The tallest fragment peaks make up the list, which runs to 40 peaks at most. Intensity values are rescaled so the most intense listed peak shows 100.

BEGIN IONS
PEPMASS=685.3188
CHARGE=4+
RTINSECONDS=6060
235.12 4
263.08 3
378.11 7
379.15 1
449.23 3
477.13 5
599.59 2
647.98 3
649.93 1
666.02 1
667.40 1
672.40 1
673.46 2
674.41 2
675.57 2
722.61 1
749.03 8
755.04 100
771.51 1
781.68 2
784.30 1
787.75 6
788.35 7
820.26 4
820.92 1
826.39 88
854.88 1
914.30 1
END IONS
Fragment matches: {"647.98": "y12^2", "755.04": "y21^3", "787.75": "y22^3 +V", "826.39": "y23^3 +D", "263.08": "b2 +DF", "378.11": "b3 +D", "477.13": "b4 +V", "235.12": "a2", "449.23": "a4", "379.15": "b3 M+1"}
Match: DFDVPFAHTPAFVGSHVDGYDSMVK
Confidence: 90%
Calculated mass: 2737.2483 Da
Precursor mass error: -0.8 ppm
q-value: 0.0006
Precursor neutral mass: 2737.246 Da
Order not shown by the fragments: D1-F2, P5-V13, G14-K25

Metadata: Protease used: trypsin. Measured on LTQ Orbitrap (CID). Fragment tolerance: 0.5 m/z.